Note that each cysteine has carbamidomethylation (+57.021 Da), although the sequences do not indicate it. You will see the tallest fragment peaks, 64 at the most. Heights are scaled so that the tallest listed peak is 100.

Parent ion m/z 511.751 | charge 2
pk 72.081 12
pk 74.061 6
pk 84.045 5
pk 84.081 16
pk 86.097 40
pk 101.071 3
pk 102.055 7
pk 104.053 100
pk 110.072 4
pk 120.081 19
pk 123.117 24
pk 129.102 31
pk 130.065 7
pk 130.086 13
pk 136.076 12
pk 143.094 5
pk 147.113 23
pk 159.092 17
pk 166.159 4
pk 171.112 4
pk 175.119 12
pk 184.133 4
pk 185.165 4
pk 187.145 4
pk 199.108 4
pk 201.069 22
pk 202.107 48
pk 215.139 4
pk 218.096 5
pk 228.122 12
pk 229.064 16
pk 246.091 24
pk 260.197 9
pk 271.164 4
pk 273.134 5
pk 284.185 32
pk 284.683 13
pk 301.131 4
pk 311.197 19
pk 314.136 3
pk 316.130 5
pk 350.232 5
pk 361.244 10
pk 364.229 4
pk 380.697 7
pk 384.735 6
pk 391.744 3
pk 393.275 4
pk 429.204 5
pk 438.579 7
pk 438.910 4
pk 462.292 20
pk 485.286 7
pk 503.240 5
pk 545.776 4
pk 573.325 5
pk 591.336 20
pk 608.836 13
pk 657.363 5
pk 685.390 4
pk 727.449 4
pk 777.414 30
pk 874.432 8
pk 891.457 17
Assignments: 147.113 is y(1) +K, 260.197 is y(2) +L, 361.244 is y(3) +T, 462.292 is y(4) +T, 591.336 is y(5) +E, 777.414 is y(6) +W, 891.457 is y(7) +N, 246.091 is b(2) +MN, 129.102 is y(1)-H2O, 130.086 is y(1)-NH3, 573.325 is y(5)-H2O, 380.697 is y(6)-NH3^2, 874.432 is y(7)-NH3, 229.064 is b(2)-NH3, 218.096 is a(2), 503.240 is p-NH3^2, 187.145 is int TL-CO, 215.139 is int TL, 273.134 is int NW-CO, 301.131 is int NW, 316.130 is int WE, 74.061 is immonium T, 84.045 is immonium E-H2O, 84.081 is immonium K-NH3, 86.097 is immonium L/I, 102.055 is immonium E, 104.053 is immonium M, 159.092 is immonium W
Matches:
- MNWETTLK (0.99)
Molecular formula: C45H71N11O14S | Explained intensity: 57% | Backbone bonds with an ion: 7 of 7 | Protein: ferredoxin--NADP(+) reductase (Esi_0112_0005, D8LCX8) | Residues: 365-372 | Species: Ectocarpus siliculosus | Measured neutral mass: 1021.487 Da | Order taken from the database: none

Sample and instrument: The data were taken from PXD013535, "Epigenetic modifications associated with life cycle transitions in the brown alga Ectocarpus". Sample source (organism): Ectocarpus siliculosus. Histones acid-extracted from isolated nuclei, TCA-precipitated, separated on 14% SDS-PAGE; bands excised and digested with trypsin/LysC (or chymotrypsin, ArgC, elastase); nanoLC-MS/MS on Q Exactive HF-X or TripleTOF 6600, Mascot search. The sample: strain: Ec32; material: histones from isolated nuclei; extract: acid-extracted histones, SDS-PAGE gel band, protease digest. The digesting enzyme was trypsin. Acquisition details: instrument Q Exactive HF-X, fragmentation HCD.